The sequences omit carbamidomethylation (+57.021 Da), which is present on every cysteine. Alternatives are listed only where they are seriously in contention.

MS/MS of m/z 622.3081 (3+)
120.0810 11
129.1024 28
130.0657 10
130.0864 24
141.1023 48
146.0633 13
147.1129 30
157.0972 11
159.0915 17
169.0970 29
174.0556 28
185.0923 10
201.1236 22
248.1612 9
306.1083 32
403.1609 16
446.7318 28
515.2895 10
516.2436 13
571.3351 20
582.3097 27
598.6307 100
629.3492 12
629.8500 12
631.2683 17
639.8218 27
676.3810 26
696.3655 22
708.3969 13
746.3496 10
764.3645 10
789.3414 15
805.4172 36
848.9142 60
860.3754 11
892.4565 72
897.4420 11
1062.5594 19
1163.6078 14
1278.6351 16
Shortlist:
#1 APSW[+31.9898]IDTGLSEMRLEK - 0.90
Modifications: dioxidation on W4; Mass error: -0.6 ppm; Backbone bonds with an ion: 11 of 15; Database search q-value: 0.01; Protein: Alpha-crystallin B chain (CRYAB, P02510); Residues: 57-72; Protein's organism: Bos taurus; Residues whose order the peaks leave open: S3-W4, M12-E15
Interpreted peaks:
y1-H2O: 129.1024
y2-NH3(2+): 130.0657
y1-NH3: 130.0864
a2: 141.1023
y1: 147.1129
int. PS-CO: 157.0972
imm W: 159.0915
b2: 169.0970
int. PS: 185.0923
int. LS: 201.1236
int. SW[+31.9898]: 306.1083
int. PSW[+31.9898]: 403.1609
y7(2+): 446.7318
int. PSW[+31.9898]I: 516.2436
y10(2+): 582.3097
y15(3+): 598.6307
int. PSW[+31.9898]ID: 631.2683
y11(2+): 639.8218
y5: 676.3810
y12(2+): 696.3655
y6: 805.4172
y14(2+): 848.9142
b8: 860.3754
y7: 892.4565
y15(2+): 897.4420
y9: 1062.5594
y10: 1163.6078
y11: 1278.6351

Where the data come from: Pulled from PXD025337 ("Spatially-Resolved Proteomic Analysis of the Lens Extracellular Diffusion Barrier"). Source organism: Bos taurus. Sample conditions: material: lens cortex (laser capture microdissected). The protease used was trypsin. Fragment spectra were generated by HCD and measured on Q Exactive Plus.